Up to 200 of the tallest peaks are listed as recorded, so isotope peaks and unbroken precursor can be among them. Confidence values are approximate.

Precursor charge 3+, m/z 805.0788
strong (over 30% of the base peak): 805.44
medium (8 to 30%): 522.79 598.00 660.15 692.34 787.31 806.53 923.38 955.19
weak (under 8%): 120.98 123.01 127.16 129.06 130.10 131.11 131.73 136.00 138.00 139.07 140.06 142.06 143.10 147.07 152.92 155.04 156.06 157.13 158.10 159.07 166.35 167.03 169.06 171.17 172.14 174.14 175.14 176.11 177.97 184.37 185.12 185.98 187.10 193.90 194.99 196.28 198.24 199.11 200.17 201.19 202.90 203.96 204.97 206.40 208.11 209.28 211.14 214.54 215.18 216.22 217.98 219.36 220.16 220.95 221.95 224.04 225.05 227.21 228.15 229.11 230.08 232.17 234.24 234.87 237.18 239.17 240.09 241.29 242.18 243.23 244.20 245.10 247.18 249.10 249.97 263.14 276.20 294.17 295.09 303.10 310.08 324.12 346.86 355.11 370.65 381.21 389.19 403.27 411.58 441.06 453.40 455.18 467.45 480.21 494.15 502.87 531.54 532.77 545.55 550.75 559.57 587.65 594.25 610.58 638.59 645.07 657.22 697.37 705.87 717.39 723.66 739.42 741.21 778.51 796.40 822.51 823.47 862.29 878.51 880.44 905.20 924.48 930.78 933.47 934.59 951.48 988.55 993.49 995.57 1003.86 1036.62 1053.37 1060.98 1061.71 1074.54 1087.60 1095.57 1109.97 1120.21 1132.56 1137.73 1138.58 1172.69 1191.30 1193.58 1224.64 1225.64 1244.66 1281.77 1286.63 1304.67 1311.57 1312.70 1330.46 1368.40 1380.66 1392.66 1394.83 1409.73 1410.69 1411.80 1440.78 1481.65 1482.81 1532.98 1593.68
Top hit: RGHEVIIQAGAGEGSAISDRDFK
Match confidence: near certain
Modifications: none
Elemental formula: C102H165N33O35
Calculated mass: 2412.2146 Da
Mass error: -0.0 ppm
Cleavages seen: 13 of 22
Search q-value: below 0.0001
Protein match: Alanine dehydrogenase (ald, A0QVQ8)
Position in protein: 29-51
Observed mass: 2412.215 Da
Order taken from the database: R1-E4, V5-I6, G14-S15, I17-D21
What each peak is: 147.07 is y1, 276.20 is y2-H2O, 294.17 is y2, 346.86 is b6²⁺, 403.27 is b7²⁺, 467.45 is b8²⁺, 480.21 is b4, 502.87 is b9²⁺, 522.79 is b10-H2O²⁺ or b10-NH3²⁺, 531.54 is b10²⁺, 660.15 is b13²⁺, 692.34 is b6, 741.21 is y15²⁺, 880.44 is y7, 933.47 is b8, 951.48 is y8, 1060.98 is b21²⁺, 1061.71 is b10, 1095.57 is y10, 1132.56 is b11, 1224.64 is y11, 1281.77 is y12, 1392.66 is y14-NH3, 1409.73 is y14

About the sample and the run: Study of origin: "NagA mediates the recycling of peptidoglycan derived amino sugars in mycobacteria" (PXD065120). Sample from Mycolicibacterium smegmatis. Experimental condition: material: whole cells; medium: Middlebrook 7H9; time: mid-exponential phase (OD600 0.8); genotype: nagA deletion mutant. Protein digestion was performed with trypsin. The mass spectrometer used for acquisition was Orbitrap Fusion. Expect fragment mass errors of up to 0.5 m/z.